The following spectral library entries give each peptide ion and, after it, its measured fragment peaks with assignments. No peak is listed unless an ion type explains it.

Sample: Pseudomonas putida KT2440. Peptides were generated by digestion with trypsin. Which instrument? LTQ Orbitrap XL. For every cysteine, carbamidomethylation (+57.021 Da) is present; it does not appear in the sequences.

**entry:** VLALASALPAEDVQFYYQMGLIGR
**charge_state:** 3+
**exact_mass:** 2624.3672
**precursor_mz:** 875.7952
185.165 57 = a2;
213.160 327 = b2;
232.140 676 = y2;
284.196 451 = b3;
298.138 68 = internal-PAE;
345.224 258 = y3;
413.167 669 = internal-PAED;
515.330 641 = y5;
537.335 130 = b6-H2O;
608.376 154 = b7-H2O;
626.388 444 = b7;
640.289 238 = internal-PAEDVQ;
646.371 564 = y6;
739.472 485 = b8;
774.427 561 = y7;
937.492 999 = y8;
1100.553 899 = y9;
1247.618 826 = y10;
1375.675 580 = y11
Match confidence: confident, 99%

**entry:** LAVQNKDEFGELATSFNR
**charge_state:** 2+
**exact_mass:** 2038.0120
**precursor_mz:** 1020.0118
185.127 159 = b2;
228.133 69 = internal-VQ;
523.258 146 = y4;
624.306 186 = y5;
695.346 266 = y6;
808.441 68 = y7;
869.909 280 = y15-NH3²⁺;
878.417 74 = y15²⁺;
927.958 272 = y16²⁺;
994.496 462 = y9;
1011.002 75 = prec-H2O²⁺;
1011.503 819 = prec-NH3²⁺;
1141.568 470 = y10;
1270.601 416 = y11;
1385.631 999 = y12;
1513.737 178 = y13;
1627.749 319 = y14
Match confidence: confident, 99%